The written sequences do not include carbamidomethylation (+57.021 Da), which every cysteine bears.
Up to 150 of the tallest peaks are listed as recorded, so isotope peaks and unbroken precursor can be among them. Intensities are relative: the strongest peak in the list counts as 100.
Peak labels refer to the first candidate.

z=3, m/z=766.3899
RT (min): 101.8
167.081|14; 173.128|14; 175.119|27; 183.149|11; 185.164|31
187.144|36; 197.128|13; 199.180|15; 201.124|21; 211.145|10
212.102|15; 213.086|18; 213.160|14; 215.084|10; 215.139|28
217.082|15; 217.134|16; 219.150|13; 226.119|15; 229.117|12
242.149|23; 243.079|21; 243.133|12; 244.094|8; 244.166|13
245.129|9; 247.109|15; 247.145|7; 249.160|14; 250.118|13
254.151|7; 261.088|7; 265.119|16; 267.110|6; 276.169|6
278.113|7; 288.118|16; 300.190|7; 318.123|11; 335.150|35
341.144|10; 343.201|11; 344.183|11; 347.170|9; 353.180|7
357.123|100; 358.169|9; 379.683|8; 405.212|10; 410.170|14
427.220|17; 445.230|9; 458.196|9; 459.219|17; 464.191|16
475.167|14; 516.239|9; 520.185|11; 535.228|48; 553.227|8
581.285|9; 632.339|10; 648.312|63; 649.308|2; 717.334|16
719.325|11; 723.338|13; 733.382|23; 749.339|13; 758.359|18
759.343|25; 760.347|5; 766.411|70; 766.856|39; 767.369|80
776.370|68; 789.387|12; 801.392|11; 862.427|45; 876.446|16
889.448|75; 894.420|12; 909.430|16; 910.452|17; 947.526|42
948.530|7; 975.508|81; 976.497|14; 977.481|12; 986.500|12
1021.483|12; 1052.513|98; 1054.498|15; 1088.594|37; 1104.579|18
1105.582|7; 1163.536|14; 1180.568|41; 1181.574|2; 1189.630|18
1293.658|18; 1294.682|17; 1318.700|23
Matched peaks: 175.119 is y1, 185.164 is a2, 213.160 is b2, 288.118 is internal-SEA, 300.190 is b3, 318.123 is y2-NH3, 335.150 is y2, 347.170 is internal-AFQ, 358.169 is internal-QTQ, 379.683 is y6-H2O 2+, 405.212 is internal-LQY, 445.230 is y7 2+, 464.191 is y3, 535.228 is y4, 648.312 is y5, 759.343 is y6-NH3, 760.347 is y6-NH3 isotope, 776.370 is y6, 876.446 is b8, 889.448 is y7, 986.500 is b9-H2O, 1052.513 is y8, 1163.536 is y9-NH3, 1180.568 is y9, 1181.574 is y9 isotope, 1293.658 is y10
Assignment: LVSEAFQTQLQYLQLAECR
ID confidence: almost certain
PTMs: only the fixed ones
Calculated mass: 2296.1522 Da
Mass error: -1.9 ppm
Matched intensity: 33%
Bonds covered: 13 of 18
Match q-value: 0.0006
Measured neutral mass: 2296.148 Da

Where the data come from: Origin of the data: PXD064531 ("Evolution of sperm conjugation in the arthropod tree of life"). Proteins were cut into peptides with trypsin. MS used: Orbitrap Fusion Lumos.